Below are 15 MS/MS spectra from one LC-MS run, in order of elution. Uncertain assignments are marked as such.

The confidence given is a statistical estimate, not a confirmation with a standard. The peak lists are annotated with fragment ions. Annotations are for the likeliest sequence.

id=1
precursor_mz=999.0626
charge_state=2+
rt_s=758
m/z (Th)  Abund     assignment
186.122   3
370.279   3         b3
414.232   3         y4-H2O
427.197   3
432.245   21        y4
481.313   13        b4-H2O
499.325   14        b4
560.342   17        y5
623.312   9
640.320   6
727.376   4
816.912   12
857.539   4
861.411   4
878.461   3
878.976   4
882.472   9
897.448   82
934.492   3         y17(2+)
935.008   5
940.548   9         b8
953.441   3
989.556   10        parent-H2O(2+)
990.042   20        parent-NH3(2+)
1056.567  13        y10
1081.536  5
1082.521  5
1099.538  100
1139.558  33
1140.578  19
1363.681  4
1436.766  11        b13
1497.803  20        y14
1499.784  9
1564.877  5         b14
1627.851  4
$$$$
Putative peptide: KIKEPESKPNGIDKPTSK as its M+1 isotope
Certainty: 90%
Next best: n/a
Order taken from the database: I2-K3, P5-K8, P9-D13, P15-K18

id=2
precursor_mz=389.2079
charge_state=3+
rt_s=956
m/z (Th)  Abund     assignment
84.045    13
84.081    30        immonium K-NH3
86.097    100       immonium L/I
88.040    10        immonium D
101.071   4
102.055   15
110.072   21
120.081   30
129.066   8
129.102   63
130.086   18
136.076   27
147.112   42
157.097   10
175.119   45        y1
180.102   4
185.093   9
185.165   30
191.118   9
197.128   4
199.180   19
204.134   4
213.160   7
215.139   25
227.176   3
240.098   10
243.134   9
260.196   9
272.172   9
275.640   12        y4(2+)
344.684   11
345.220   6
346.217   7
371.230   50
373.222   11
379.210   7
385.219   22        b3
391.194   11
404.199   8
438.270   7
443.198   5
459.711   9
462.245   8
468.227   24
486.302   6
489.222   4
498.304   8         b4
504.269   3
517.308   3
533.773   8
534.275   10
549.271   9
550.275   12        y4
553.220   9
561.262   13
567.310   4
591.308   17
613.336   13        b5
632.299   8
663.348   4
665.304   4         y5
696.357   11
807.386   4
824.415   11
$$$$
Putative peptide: RLDLDSC(cam)KR as its M+3 isotope
Certainty: 95%
Next best: n/a
Order taken from the database: R1-D3, S6-K8

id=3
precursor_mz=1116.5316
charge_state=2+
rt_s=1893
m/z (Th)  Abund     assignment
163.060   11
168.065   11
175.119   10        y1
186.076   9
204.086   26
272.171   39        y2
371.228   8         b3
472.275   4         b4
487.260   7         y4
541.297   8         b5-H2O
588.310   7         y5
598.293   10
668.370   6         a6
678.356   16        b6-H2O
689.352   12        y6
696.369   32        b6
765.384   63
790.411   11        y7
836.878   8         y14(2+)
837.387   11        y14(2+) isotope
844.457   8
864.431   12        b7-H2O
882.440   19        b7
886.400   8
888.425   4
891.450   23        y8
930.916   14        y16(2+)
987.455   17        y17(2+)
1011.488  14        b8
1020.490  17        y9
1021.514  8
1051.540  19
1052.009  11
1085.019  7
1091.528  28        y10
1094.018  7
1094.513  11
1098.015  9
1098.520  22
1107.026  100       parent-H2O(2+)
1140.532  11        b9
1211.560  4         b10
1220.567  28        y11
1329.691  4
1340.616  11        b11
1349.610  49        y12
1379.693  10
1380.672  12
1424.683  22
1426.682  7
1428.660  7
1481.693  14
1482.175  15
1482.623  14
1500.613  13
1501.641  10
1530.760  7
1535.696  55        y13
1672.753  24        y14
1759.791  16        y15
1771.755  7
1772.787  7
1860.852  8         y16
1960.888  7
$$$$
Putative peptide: EKLTSHWEEAETTTTSQPR as its M+1 isotope
Certainty: 99%
Next best: n/a
Order taken from the database: E1-K2, S16-Q17

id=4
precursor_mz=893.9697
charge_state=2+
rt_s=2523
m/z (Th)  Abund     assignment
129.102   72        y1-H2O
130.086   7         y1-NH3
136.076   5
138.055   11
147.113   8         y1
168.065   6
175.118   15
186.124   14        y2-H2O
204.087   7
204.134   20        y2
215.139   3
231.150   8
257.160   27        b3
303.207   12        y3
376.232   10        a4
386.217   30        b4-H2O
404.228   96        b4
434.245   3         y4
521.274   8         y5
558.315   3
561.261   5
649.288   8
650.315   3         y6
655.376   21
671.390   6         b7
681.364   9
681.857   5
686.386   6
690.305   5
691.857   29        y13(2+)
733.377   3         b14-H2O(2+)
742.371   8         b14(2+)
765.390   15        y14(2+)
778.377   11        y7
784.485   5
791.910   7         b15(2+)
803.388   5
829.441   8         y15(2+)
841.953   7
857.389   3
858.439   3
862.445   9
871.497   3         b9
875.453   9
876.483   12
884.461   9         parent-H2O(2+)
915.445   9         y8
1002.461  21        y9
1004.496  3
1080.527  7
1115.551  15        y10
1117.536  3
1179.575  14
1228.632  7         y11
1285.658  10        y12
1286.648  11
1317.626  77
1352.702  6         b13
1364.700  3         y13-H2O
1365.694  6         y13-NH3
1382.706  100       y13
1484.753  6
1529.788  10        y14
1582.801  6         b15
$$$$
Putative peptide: AGKFPGLLSHQESMVGK as its M+1 isotope
Certainty: 99%
Next best: n/a
Order taken from the database: A1-G2

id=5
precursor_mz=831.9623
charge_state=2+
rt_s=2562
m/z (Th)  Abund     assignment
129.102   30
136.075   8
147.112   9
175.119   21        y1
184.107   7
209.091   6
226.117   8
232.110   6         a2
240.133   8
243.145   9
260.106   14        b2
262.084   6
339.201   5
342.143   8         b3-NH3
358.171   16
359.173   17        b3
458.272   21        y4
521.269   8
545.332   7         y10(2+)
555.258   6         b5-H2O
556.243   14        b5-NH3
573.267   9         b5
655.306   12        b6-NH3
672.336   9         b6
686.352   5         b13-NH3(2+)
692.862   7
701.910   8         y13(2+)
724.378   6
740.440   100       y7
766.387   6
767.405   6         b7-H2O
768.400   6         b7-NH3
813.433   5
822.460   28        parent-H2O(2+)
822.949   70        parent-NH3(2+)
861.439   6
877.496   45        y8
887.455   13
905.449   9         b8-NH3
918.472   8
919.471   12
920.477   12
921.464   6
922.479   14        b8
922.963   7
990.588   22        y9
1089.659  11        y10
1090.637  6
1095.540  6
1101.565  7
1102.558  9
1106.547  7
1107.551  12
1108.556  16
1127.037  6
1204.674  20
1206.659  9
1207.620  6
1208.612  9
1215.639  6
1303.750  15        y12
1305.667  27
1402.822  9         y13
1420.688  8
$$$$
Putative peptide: QMVVDVLHPGKPSVR as its M+1 isotope
Certainty: 99%
Next best: n/a
Order taken from the database: Q1-M2, V4-D5, P9-K11, P12-V14

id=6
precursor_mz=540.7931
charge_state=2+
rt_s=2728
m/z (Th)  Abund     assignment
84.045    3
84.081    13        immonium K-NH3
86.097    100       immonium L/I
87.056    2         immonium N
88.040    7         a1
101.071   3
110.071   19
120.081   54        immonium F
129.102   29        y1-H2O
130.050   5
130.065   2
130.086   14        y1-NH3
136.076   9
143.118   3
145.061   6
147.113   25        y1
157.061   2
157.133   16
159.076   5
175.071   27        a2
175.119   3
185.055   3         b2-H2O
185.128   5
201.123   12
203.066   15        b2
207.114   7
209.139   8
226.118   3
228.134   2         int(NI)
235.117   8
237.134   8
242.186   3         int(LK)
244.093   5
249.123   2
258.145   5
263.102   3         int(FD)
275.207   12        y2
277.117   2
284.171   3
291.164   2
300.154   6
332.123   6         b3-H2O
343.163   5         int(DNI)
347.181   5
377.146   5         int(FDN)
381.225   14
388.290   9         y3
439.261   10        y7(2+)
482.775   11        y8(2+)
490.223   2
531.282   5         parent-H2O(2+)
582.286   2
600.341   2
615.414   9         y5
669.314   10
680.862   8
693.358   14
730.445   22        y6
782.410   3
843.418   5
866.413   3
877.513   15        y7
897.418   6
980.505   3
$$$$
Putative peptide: DSFDNILKK as its M+1 isotope
Certainty: 99%
Next best: n/a
Order taken from the database: N5-I6

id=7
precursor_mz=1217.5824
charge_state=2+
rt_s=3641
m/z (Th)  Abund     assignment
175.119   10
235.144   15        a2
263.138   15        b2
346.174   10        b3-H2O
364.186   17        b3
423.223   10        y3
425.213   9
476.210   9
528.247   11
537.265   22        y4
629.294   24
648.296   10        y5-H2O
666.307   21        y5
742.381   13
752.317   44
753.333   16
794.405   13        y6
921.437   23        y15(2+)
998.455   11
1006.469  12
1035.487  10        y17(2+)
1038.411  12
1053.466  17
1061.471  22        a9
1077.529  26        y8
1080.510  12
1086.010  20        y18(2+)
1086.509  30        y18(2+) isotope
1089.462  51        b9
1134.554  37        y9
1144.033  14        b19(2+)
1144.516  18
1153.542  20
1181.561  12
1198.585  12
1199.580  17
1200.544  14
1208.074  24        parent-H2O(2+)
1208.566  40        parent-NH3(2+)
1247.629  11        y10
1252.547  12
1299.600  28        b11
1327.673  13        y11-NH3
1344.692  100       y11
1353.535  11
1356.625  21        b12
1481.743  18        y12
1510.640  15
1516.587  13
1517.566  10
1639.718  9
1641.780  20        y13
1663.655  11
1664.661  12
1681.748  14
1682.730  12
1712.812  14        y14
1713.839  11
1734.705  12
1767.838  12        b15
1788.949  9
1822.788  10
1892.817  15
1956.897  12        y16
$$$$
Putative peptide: YVTLDEAC(cam)HPLGPWKENFEK as its M+1 isotope
Certainty: 99%
Next best: n/a
Order taken from the database: Y1-V2, P13-W14, F18-E19

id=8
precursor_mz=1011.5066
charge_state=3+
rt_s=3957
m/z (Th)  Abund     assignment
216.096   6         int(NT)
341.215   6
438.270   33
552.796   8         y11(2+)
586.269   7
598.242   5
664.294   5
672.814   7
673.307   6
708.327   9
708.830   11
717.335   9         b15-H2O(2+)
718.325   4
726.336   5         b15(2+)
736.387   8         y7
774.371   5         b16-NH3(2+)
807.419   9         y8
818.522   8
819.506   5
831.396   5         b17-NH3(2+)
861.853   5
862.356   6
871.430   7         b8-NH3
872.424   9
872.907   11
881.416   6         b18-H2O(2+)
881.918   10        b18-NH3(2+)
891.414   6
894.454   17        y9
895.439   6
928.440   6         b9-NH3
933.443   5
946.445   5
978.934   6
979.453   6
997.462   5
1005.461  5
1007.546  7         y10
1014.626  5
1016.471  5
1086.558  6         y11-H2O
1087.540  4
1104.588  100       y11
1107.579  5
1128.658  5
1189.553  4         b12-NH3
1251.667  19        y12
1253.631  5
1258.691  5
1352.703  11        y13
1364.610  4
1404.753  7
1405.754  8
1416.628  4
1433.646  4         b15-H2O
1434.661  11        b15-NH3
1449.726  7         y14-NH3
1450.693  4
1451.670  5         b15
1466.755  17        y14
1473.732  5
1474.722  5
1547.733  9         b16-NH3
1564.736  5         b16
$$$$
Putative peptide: QPPIHDSLGSSSSSAINTFPLSASSNTLSK as its M+2 isotope
Certainty: 90%
Next best: n/a
Order taken from the database: Q1-A15, S24-K30

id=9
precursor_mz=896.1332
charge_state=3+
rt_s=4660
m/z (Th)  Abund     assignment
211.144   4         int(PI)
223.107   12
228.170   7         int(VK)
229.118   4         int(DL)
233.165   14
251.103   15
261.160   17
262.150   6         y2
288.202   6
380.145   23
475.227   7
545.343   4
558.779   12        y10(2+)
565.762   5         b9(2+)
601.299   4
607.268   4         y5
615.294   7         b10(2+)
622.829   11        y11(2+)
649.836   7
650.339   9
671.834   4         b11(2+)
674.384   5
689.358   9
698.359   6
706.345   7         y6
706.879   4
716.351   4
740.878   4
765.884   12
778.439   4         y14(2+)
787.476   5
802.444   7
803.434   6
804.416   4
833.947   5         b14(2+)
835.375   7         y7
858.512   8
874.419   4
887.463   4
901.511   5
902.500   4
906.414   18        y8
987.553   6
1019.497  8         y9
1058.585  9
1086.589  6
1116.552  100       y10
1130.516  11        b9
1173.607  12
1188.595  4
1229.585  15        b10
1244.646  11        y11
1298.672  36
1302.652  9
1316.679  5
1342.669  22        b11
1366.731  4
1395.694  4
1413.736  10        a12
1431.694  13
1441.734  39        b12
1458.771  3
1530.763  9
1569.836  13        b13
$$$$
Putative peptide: IC(cam)EDLLRDDVLVKPIAEVESESR as its M+1 isotope
Certainty: 99%
Next best: n/a
Order taken from the database: I1-D9, E19-E21, S22-R23

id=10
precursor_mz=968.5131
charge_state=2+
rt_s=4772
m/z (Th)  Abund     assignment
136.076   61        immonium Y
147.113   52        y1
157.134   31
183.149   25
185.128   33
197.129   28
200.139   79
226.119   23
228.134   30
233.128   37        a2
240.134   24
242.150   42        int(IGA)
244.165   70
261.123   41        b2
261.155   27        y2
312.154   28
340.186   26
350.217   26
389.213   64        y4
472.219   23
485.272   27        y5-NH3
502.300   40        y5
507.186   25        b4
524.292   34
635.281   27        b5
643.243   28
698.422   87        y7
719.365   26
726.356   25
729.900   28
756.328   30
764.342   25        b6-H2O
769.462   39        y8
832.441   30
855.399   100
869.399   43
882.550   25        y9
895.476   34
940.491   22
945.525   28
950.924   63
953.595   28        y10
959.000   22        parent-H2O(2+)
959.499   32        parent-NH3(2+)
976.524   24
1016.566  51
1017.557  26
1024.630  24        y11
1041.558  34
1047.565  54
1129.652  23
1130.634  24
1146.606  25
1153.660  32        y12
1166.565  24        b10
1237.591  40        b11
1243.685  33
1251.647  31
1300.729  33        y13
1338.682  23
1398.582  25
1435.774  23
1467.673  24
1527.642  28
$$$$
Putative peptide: YPMDKFEAALAPVIGANK as its M+1 isotope
Certainty: 99%
Next best: n/a
Order taken from the database: Y1-P2, M3-D4, P12-V13, G15-A16

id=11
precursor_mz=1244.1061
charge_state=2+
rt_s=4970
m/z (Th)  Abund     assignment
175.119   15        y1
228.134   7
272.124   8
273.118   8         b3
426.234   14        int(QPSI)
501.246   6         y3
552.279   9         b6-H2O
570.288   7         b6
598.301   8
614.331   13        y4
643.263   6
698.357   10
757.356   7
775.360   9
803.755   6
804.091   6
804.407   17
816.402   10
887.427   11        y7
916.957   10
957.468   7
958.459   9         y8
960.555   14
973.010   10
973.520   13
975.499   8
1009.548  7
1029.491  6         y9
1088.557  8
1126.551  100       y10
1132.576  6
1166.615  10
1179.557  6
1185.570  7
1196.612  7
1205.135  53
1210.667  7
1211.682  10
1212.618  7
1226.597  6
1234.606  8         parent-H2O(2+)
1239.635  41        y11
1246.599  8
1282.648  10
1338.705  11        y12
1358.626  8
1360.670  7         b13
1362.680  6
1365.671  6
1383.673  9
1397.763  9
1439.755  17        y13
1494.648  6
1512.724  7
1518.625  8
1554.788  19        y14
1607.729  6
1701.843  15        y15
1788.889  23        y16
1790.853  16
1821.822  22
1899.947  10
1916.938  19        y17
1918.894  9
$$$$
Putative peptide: SGQPSIQSFDTVLPAAASDIYYR as its M+1 isotope
Certainty: 99%
Next best: n/a
Order taken from the database: S1-Q3, P4-I6, A17-D19

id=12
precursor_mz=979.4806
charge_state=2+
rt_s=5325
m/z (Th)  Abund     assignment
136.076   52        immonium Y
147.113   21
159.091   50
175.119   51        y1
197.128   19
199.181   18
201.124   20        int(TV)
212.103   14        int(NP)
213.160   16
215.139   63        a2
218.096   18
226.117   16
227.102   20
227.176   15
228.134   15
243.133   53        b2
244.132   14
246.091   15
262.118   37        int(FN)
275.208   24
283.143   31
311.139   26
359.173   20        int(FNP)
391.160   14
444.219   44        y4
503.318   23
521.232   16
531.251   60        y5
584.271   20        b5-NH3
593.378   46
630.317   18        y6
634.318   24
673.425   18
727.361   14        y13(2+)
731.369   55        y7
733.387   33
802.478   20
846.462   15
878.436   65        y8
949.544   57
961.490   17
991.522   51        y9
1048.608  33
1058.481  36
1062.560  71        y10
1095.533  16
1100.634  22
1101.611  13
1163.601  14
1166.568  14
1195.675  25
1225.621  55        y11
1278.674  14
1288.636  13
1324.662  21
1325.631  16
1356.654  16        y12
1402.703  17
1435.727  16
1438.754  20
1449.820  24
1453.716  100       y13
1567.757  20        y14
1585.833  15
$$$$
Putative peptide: EIFNPMYALFTVSPGDR as its M+1 isotope
Certainty: 98%
Next best: n/a
Order taken from the database: E1-I2, P14-D16

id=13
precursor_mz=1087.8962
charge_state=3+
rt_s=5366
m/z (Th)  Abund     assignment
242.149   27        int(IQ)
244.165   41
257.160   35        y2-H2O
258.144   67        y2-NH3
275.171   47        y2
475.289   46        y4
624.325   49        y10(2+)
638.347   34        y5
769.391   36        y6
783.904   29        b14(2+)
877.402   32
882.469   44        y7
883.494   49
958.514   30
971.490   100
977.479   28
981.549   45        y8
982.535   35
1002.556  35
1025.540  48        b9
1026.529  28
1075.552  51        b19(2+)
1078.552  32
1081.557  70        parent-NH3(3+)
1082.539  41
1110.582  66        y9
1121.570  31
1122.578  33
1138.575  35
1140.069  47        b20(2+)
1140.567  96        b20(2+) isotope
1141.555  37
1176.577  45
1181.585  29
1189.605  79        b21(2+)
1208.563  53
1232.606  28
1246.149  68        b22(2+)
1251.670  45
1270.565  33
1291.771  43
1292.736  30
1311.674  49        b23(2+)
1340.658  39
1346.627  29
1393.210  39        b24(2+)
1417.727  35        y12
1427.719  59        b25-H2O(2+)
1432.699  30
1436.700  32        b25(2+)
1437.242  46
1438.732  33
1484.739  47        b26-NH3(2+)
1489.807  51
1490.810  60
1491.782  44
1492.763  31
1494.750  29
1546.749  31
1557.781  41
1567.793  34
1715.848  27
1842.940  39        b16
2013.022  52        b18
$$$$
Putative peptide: APEVLFRPDLIGEEFEGLHEVLMYSIQK as its M+2 isotope
Certainty: 90%
Next best: n/a
Order taken from the database: A1-D9, L10-E14, F15-E16, G17-L18, Q27-K28

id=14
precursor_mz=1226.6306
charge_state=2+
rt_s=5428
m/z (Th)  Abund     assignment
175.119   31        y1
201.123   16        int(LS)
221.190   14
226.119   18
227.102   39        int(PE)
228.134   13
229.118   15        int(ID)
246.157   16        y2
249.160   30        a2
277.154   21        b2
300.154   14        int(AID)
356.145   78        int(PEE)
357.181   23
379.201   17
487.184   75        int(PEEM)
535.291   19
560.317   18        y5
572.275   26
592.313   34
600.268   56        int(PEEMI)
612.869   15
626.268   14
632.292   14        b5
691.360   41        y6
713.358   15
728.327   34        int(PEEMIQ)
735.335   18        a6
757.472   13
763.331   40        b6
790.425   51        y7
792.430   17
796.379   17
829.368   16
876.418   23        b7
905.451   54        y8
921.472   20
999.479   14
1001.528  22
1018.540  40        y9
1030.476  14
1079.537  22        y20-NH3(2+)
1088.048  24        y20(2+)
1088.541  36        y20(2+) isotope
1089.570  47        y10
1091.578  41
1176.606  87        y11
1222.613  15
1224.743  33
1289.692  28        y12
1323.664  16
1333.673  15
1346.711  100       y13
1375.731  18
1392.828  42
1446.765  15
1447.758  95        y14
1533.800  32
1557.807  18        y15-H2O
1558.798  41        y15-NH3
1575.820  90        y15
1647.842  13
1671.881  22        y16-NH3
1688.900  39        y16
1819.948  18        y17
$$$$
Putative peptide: IYPEEMIQTGLSAIDVMNSIAR as its M+1 isotope
Certainty: 90%
Next best: n/a
Order taken from the database: I1-Y2, P3-E5, N18-I20

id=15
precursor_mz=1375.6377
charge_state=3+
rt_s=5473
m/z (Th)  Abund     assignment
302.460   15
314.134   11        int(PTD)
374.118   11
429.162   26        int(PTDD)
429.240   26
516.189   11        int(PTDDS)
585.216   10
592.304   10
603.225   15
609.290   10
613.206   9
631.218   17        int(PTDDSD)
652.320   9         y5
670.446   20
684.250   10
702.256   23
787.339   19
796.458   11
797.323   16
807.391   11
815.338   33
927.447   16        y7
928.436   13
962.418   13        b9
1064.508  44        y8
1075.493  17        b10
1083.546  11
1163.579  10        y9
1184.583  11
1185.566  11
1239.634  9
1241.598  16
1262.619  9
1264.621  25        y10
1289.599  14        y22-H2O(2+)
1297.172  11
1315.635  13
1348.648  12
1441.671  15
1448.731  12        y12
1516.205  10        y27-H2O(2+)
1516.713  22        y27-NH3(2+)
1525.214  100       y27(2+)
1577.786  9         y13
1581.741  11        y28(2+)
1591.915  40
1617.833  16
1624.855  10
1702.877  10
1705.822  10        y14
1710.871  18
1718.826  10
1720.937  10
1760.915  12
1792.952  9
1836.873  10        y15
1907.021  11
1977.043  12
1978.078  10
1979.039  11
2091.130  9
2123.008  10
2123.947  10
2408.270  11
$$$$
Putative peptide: LFPTDDSDALPAGEVDETLSDVMQEALTVHFQGLC(cam)FR as its M+1 isotope
Certainty: 55%
Next best: LFPTDDSDALPAGEVDETLSDVMQ(deam)EALTVHFQGLC(cam)FR [10%]
Deamidation and a 13C precursor both add about 1 Da.

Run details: The sample material stems from Nasonia vitripennis. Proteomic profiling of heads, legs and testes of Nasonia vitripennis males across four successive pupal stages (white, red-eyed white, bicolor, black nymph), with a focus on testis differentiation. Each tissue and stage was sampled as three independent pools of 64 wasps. Tissues crushed in liquid nitrogen, lysed in PBS with 0.1% SDS and protease inhibitors; 15 µg short-run SDS-PAGE, single band in-gel reduced, alkylated, trypsin-digested; label-free nanoLC-MS/MS on Q Exactive HF. The digestion used trypsin. Data acquired on Q Exactive HF.